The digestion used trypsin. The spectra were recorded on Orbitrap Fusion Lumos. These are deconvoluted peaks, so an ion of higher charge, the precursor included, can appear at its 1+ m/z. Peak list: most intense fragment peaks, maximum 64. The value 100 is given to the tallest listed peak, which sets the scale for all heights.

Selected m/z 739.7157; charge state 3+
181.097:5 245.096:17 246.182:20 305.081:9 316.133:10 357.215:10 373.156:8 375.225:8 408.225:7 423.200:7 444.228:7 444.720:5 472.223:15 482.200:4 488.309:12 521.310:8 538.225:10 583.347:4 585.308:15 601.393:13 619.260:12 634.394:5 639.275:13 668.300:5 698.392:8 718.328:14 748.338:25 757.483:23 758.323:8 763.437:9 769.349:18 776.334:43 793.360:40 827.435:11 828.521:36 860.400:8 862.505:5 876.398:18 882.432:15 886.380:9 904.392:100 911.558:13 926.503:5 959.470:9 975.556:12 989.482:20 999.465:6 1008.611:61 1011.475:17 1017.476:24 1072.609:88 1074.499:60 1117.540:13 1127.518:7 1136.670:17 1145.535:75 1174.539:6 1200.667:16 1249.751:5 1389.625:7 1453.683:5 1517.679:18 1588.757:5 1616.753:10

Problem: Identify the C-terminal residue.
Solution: K = lysine.

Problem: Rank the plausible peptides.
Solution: ADVHDTHQIGAPM(ox)AGVIIEVK [near certain, 99%]

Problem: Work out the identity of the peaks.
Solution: int. PM(ox) 245.10, y2 246.18, int. APM(ox) 316.13, y3-H2O 357.22, int. GAPM(ox) 373.16, y3 375.23, b4 423.20, int. PM(ox)AGV 472.22, int. DTHQ 482.20, y4 488.31, b5 538.23, int. PM(ox)AGVI 585.31, y5 601.39, b6 639.28, a7 748.34, y7 757.48, b7-H2O 758.32, b7 776.33, y8 828.52, a8 876.40, b8-H2O 886.38, b8 904.39, y9-CH4SO 911.56, y9 975.56, a9 989.48, b9-H2O 999.47, y10-CH4SO 1008.61, b9 1017.48, y10 1072.61, b10 1074.50, a11 1117.54, b11-H2O 1127.52, y12-CH4SO 1136.67, b11 1145.54, y12 1200.67, y13-CH4SO 1249.75, b13 1389.63, b15-CH4SO 1453.68, b15 1517.68, a16 1588.76, b16 1616.75

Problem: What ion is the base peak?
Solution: Assignment for m/z 904.392: b8, i.e. the first 8 residues (ADVHDTHQ), charge 1+.

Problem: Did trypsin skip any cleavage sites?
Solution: No missed cleavages.

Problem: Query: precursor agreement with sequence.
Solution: From the calculated m/z, 739.7159, an error of -0.3 ppm follows.

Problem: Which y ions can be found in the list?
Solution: y2, y3, y4, y5, y7, y8, y9, y10 and y12.